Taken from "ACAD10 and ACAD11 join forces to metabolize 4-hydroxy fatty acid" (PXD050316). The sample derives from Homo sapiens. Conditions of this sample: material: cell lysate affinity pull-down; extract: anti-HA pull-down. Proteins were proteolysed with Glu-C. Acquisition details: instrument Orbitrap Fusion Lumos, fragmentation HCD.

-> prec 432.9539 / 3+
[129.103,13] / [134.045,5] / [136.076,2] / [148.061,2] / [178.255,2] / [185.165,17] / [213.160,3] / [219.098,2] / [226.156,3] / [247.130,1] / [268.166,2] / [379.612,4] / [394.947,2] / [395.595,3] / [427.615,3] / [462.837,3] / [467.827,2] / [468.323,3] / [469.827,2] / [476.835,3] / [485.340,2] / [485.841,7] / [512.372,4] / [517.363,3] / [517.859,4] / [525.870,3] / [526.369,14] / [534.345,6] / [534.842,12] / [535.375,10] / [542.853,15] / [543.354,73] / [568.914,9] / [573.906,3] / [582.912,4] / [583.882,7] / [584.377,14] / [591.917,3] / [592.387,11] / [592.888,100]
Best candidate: IVGKRIRVKLD (0.80) / none of these (0.20)
Precursor neutral mass: 1295.840 Da
Annotated peaks:
134.045,y1
247.130,y2
542.853,y9++
592.387,y10++
213.160,b2
525.870,b9++
185.165,a2